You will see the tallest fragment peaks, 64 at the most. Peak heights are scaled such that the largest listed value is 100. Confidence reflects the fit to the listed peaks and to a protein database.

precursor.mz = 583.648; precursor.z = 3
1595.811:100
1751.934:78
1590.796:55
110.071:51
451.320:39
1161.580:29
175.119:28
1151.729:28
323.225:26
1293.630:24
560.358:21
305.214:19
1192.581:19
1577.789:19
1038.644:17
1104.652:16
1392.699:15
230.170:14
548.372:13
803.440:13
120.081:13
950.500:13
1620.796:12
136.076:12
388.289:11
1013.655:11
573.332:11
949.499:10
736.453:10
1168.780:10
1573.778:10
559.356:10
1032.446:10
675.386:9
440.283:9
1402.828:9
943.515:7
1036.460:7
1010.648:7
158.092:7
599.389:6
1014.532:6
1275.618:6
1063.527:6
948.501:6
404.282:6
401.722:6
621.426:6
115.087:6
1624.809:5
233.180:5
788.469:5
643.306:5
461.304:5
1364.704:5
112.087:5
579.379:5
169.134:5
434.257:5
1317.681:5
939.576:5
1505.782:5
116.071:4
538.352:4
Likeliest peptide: [+304.2071]-ERPDC[+57.0215]LDTVLAR (prob. 90%)
Monoisotopic mass: 1747.9212 Da | Matched intensity: 9% | Protein match: Vacuolar protein sorting-associated protein 18 homolog (Vps18, F7F0E9) | Organism: Rattus norvegicus | Precursor neutral mass: 1747.922 Da
Peaks accounted for: 175.119 y1 | 305.214 whole tag | 573.332 b2-NH3 | 559.356 y5 | 158.092 y1-NH3 | 401.722 b4²⁺ | 112.087 immonium R-NH3 | 434.257 b1

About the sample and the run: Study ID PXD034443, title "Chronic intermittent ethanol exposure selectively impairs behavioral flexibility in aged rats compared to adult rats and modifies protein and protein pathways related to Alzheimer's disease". Taxon: Rattus norvegicus. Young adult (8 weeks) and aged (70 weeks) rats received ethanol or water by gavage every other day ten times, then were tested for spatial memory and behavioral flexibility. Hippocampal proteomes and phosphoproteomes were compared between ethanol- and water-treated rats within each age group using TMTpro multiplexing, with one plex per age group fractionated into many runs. Protein digestion was performed with trypsin. Instrument for these spectra: Q Exactive HF.